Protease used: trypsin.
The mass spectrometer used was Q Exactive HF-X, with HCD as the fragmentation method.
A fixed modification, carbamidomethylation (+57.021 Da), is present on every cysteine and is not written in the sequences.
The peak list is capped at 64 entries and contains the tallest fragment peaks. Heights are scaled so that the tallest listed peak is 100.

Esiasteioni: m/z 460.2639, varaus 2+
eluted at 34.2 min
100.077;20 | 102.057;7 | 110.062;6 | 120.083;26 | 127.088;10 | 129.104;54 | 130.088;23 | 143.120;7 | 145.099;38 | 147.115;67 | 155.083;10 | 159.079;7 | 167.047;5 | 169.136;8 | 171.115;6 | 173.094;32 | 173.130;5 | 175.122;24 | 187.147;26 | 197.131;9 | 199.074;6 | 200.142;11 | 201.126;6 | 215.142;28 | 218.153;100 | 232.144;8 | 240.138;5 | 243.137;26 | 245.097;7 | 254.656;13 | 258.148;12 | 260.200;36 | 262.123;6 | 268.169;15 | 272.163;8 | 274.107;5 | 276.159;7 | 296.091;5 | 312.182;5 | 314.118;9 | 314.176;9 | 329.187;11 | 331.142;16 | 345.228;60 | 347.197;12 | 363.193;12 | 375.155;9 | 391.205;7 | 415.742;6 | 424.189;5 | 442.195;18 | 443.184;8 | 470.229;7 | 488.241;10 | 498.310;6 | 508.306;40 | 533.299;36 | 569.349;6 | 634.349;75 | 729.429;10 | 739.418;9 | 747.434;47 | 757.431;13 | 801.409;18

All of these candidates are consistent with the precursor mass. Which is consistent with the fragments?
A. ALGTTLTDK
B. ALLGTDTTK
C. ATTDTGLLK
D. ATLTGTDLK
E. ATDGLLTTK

D, i.e. ATLTGTDLK.

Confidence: confident, 99%
Labelled peaks: 129.104: y1-18; 130.088: y1-17; 145.099: a2; 147.115: y1; 155.083: b2-18; 173.094: b2; 258.148: y5-18^2+; 260.200: y2; 268.169: b3-18; 272.163: int LTG; 274.107: int GTD; 375.155: int TGTD; 415.742: y8-18^2+; 533.299: y5; 634.349: y6; 729.429: y7-18; 747.434: y7